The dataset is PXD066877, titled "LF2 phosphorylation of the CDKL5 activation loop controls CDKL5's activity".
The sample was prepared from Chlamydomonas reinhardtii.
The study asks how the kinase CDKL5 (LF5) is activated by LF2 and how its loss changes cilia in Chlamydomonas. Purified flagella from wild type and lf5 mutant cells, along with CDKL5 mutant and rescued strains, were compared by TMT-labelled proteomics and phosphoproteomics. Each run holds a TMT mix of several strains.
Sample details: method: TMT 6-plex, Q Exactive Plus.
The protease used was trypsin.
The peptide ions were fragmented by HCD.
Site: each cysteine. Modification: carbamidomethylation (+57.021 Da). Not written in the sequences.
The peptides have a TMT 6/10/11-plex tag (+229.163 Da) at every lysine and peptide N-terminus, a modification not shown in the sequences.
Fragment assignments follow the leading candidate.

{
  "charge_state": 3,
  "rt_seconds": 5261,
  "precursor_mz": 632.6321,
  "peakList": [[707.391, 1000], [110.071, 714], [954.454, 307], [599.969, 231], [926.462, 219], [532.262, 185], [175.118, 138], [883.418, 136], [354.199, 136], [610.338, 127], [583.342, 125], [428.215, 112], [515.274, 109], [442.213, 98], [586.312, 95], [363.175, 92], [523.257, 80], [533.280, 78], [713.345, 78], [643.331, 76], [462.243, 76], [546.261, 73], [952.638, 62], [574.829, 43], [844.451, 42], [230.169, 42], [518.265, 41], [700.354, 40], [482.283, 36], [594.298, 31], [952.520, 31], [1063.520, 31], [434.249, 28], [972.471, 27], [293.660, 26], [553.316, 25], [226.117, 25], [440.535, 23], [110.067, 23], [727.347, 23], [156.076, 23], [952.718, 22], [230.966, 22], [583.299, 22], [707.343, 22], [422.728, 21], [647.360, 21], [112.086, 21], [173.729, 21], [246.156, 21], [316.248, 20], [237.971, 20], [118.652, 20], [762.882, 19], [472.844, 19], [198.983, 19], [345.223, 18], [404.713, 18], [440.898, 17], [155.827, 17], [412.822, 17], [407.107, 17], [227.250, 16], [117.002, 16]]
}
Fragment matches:
110.071,imm. H
112.086,imm. R-NH3
175.118,y1
226.117,internal PGA
230.169,cleaved tag
246.156,y2
345.223,y3
354.199,y7(2+)
363.175,internal GAHP
422.728,y8(2+)
462.243,internal PGAHV
482.283,y4
515.274,b5
533.280,internal PGAHVA
546.261,b13-H3PO4(2+)
553.316,y5
586.312,b6
599.969,p-H3PO4(3+)
610.338,y6
643.331,b7
700.354,b8
707.391,y7
727.347,b17-H3PO4(2+)
844.451,y8
883.418,b11-H3PO4
954.454,b12-H3PO4
Match: GGGGGAGGGS(+79.97)GAHPGAHVAR
Certainty: confident
Modified residues: phosphorylation on S10
Chemical formula: C71[13C]4H120N28[15N]O27P
Calculated monoisotopic mass: 1894.8751 Da
Explained intensity: 69%
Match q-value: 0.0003
Protein: Uncharacterized protein (CHLRE_15g639100v5, A0A2K3CWR1)
Organism: Chlamydomonas reinhardtii
Neutral mass: 1894.874 Da
Order not fixed by the main ion series: G1-G5, G9-A12